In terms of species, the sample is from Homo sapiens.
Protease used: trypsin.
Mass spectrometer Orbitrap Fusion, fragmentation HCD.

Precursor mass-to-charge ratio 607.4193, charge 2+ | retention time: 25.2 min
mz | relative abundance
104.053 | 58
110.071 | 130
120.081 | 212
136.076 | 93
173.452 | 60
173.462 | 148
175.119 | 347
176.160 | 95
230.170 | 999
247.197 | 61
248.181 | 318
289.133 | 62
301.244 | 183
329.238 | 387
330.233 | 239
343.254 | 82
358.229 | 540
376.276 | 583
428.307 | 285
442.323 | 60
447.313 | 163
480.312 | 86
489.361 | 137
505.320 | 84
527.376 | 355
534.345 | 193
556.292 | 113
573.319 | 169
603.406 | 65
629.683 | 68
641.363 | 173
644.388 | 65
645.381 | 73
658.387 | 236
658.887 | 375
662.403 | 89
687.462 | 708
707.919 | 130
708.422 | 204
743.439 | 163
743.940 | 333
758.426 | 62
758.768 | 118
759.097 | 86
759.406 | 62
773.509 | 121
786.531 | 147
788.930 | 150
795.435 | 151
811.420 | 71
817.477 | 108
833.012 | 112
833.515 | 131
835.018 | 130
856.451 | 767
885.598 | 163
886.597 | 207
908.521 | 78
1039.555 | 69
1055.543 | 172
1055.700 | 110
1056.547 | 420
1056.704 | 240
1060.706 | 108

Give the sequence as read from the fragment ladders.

Precursor: m/z 607.4193; charge: 2+; neutral mass: 1212.824 Da.

y series, read from the C-terminus, starting from water plus a proton (19.018):
y1 376.276: +357.258 = K(+229.16)
y2 489.361: +113.085 = L/I
y4 687.462: +198.101 = possibly P + T (order not shown)
y5 786.531: +99.069 = V
y6 885.598: +99.067 = V
Subtract the last y ion from the whole peptide (MH+): 328.23 = V with the terminal +229.16

b series, N-terminal residue first, counted from a proton (1.007):
b1 329.238: +328.231 = V with the terminal +229.16
b2 428.307: +99.069 = V
b3 527.376: +99.069 = V

Sequence with mass gaps: (tmt)-VVV{198.101}LK(tmt). I and L are not distinguished.

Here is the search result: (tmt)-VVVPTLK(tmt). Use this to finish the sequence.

198.101: PT, 198.100 by calculation
Whole peptide: calculated 1212.821 Da, measured 1212.824.

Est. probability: 98%
Labelled peaks: 376.276 y1 +K(tmt); 489.361 y2 +L; 687.462 y4 +PT; 786.531 y5 +V; 885.598 y6 +V; 329.238 b1 +(tmt)-V; 428.307 b2 +V; 527.376 b3 +V; 301.244 a1; 230.170 intact tag